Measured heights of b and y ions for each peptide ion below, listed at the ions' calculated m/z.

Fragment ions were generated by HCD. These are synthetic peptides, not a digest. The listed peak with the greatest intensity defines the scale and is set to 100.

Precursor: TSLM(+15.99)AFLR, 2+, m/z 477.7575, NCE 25
175.119   14 [y1]
189.087   40 [b2]
288.203   11 [y2]
302.171   9 [b3]
327.176   12 [y5²⁺]
383.718   93 [y6²⁺]
427.234   23 [y7²⁺]
435.271   23 [y3]
449.206   9 [b4]
506.309   76 [y4]
520.244   3 [b5]
653.344   100 [y5]
667.312   1 [b6]
766.428   65 [y6]
853.460   17 [y7]

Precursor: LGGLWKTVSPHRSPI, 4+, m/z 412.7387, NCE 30
132.102   3 [y1]
171.113   5 [b2]
228.134   10 [b3]
229.155   29 [y2]
305.177   13 [y5²⁺]
316.187   8 [y3]
353.703   53 [y6²⁺]
397.219   24 [y7²⁺]
436.579   18 [y11³⁺]
446.754   3 [y8²⁺]
472.288   17 [y4]
474.273   14 [y12³⁺]
493.281   23 [y13³⁺]
497.277   23 [y9²⁺]
506.284   14 [b14³⁺]
512.288   100 [y14³⁺]
561.325   47 [y10²⁺]
609.347   29 [y5]
654.365   35 [y11²⁺]
706.399   48 [y6]
710.907   3 [y12²⁺]
793.432   26 [y7]
892.500   7 [y8]
993.548   15 [y9]

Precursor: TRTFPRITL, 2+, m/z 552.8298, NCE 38
132.102   13 [y1]
233.150   32 [y2]
258.156   16 [b2]
300.197   19 [y5²⁺]
359.204   11 [b3]
380.217   68 [b6²⁺]
436.759   4 [b7²⁺]
487.283   21 [b8²⁺]
502.306   12 [y8²⁺]
506.272   51 [b4]
599.388   57 [y5]
603.325   4 [b5]
746.456   34 [y6]
847.504   100 [y7]

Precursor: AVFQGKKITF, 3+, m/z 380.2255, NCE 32
166.086   84 [y1]
171.113   40 [b2]
267.134   77 [y2]
347.218   4 [y6²⁺]
380.229   11 [b7²⁺]
411.248   40 [y7²⁺]
484.782   100 [y8²⁺]
508.313   37 [y4]
534.316   12 [y9²⁺]
636.408   10 [y5]
693.429   96 [y6]
759.451   2 [b7]
821.488   17 [y7]
968.556   4 [y8]

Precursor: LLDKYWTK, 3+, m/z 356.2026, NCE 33
147.113   59 [y1]
227.175   5 [b2]
248.160   100 [y2]
363.203   14 [y5²⁺]
420.716   23 [y6²⁺]
434.240   76 [y3]
477.258   8 [y7²⁺]
597.303   92 [y4]
725.398   29 [y5]
840.425   46 [y6]

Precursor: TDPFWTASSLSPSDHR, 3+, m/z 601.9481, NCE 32
175.119   11 [y1]
217.082   27 [b2]
306.148   50 [y5²⁺]
312.178   62 [y2]
314.135   3 [b3]
349.664   22 [y6²⁺]
406.206   2 [y7²⁺]
427.205   3 [y3]
449.723   2 [y8²⁺]
461.203   4 [b4]
493.239   5 [y9²⁺]
514.237   17 [y4]
528.757   5 [y10²⁺]
579.281   9 [y11²⁺]
611.290   100 [y5]
647.282   5 [b5]
672.321   19 [y12²⁺]
698.322   62 [y6]
745.855   6 [y13²⁺]
748.330   2 [b6]
794.381   14 [y14²⁺]
811.406   13 [y7]
819.367   1 [b7]
898.438   12 [y8]
985.470   20 [y9]
1056.507   14 [y10]
1157.555   12 [y11]
1343.634   4 [y12]

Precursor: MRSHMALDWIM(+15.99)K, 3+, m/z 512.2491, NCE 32
147.113   7 [y1]
256.624   20 [b4²⁺]
288.149   1 [b2]
294.148   22 [y2]
322.144   30 [b5²⁺]
357.662   38 [b6²⁺]
375.181   2 [b3]
407.232   8 [y3]
414.204   7 [b7²⁺]
471.718   34 [b8²⁺]
512.240   100 [b4]
564.758   13 [b9²⁺]
593.312   11 [y4]
621.300   3 [b10²⁺]
643.280   7 [b5]
708.339   13 [y5]
714.317   11 [b6]
821.423   11 [y6]
827.401   2 [b7]
892.460   9 [y7]
942.428   17 [b8]
1023.500   1 [y8]
1128.508   4 [b9]

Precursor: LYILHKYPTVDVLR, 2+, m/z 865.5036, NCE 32
175.119   14 [y1]
277.155   66 [b2]
288.203   3 [y2]
387.271   28 [y3]
390.239   41 [b3]
502.298   3 [y4]
503.323   4 [b4]
614.346   31 [y10²⁺]
614.858   16 [b10²⁺]
640.382   18 [b5]
670.888   11 [y11²⁺]
702.414   4 [y6]
727.430   6 [y12²⁺]
768.477   20 [b6]
799.467   81 [y7]
808.962   3 [y13²⁺]
931.540   14 [b7]
962.531   100 [y8]
1090.625   78 [y9]
1227.684   42 [y10]
1228.709   29 [b10]
1340.769   14 [y11]
1343.736   4 [b11]
1453.853   3 [y12]

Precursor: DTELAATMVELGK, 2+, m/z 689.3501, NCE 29
147.113   6 [y1]
204.134   16 [y2]
217.082   22 [b2]
317.218   17 [y3]
346.124   58 [b3]
446.261   20 [y4]
459.209   21 [b4]
530.246   12 [b5]
545.329   15 [y5]
601.283   3 [b6]
676.370   18 [y6]
702.330   4 [b7]
777.417   47 [y7]
848.455   82 [y8]
919.492   100 [y9]
1032.576   38 [y10]
1161.618   14 [y11]

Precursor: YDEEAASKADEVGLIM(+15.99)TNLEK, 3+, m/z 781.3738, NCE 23
147.113   20 [y1]
276.155   10 [y2]
279.098   40 [b2]
408.140   20 [b3]
432.728   50 [y7²⁺]
489.270   20 [y8²⁺]
503.282   10 [y4]
517.781   30 [y9²⁺]
537.183   20 [b4]
567.315   20 [y10²⁺]
604.330   30 [y5]
605.249   40 [b11²⁺]
608.220   10 [b5]
654.783   20 [b12²⁺]
683.294   40 [b13²⁺]
739.836   50 [b14²⁺]
751.365   100 [y6]
766.289   10 [b7]
796.378   10 [b15²⁺]
832.432   20 [y15²⁺]
864.450   100 [y7]
867.951   50 [y16²⁺]
903.469   70 [y17²⁺]
967.991   40 [y18²⁺]
977.534   20 [y8]
1032.512   60 [y19²⁺]
1033.983   10 [b19²⁺]
1034.555   100 [y9]
1090.025   20 [y20²⁺]
1209.491   40 [b11]
1308.559   20 [b12]
1365.580   30 [b13]
1478.665   20 [b14]

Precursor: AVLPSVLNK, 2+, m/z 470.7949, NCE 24
171.113   41 [b2]
261.156   2 [y2]
284.197   18 [b3]
329.200   26 [y6²⁺]
374.240   2 [y3]
385.742   48 [y7²⁺]
560.340   5 [y5]
657.393   100 [y6]
770.477   29 [y7]